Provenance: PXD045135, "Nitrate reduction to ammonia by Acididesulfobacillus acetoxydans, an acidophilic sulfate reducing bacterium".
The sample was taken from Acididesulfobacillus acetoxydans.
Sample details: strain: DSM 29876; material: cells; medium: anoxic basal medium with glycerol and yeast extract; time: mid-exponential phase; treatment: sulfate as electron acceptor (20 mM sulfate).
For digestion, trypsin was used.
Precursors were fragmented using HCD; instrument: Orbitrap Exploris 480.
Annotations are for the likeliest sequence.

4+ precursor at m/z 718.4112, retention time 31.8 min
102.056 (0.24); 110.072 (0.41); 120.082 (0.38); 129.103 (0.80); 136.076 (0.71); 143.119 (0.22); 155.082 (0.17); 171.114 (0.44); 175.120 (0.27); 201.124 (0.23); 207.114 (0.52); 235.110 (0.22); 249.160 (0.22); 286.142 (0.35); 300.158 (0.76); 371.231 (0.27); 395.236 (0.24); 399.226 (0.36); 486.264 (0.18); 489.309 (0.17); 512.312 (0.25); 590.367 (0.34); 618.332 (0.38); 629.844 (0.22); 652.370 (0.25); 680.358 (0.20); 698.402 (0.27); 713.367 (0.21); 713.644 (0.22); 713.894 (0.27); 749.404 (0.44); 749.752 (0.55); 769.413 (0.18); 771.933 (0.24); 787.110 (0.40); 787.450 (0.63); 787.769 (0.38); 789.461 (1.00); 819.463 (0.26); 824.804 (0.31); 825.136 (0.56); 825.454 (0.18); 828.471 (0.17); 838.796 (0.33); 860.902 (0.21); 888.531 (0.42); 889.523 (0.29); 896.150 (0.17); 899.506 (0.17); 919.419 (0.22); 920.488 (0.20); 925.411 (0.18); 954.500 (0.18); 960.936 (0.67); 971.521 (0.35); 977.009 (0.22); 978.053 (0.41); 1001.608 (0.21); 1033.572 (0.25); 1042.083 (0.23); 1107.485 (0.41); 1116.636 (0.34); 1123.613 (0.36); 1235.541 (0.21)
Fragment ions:
175.120,y1
489.309,y4
590.367,y5
789.461,y7
395.236,y7^2
888.531,y8
1001.608,y9
1116.636,y10
978.053,y18^2
652.370,y18^3
1042.083,y19^2
1123.613,y20^2
749.404,y20^3
787.110,y21^3
824.804,y22^3
171.114,b2
300.158,b3
399.226,b4
512.312,b5
713.894,b13^2
899.506,b25^3
1033.572,y19-NH3^2
769.413,b14-NH3^2
819.463,b15-H2O^2
143.119,a2
371.231,a4
201.124,internal TV
286.142,internal GEV
102.056,imm(E)
136.076,imm(Y)
787.450,y21^3 iso1
825.136,y22^3 iso1
Putative peptide: LGEVLLYQGDKPLQTVDLVAQTSVKR [99%]
Chemical formula: C128H216N34O40
Explained intensity: 55%
Cleavages seen: 15 of 25
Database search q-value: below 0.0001
Source protein: serine-type D-Ala-D-Ala carboxypeptidase (DEACI_2545, A0A8S0XY66)
Residues: 340-365
Species: Acididesulfobacillus acetoxydans
Residues the ladder does not order: L1-G2, G9-L13, Q14-V16, A20-Q21, S23-K25